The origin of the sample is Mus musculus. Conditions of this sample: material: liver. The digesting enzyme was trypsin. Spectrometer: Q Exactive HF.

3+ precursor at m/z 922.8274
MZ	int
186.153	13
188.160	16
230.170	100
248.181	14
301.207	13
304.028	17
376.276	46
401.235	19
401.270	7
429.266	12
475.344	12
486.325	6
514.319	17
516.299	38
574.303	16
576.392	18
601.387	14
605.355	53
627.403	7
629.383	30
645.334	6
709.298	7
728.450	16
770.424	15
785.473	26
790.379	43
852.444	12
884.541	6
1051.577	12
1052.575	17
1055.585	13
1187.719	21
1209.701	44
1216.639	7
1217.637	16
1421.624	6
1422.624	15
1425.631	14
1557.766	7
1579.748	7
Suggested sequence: (+229.16)-AGASIVGVNC(+57.02)HFDPSVSLQTVK(+229.16) with a sodium ion in place of a proton (+21.982 Da) (unlocalised)
Confidence: 0.90
Protein match: Betaine--homocysteine S-methyltransferase 1 (Bhmt, O35490); Species: Mus musculus
Matched peaks:
230.170  cleaved tag
376.276  y1
790.379  b13^2
516.299  b4
629.383  b5
785.473  b7
1187.719  y9
576.392  y3
728.450  b6
601.387  a5
301.207  b1
429.266  b3
475.344  y2
1579.748  b13
401.270  a3
884.541  b8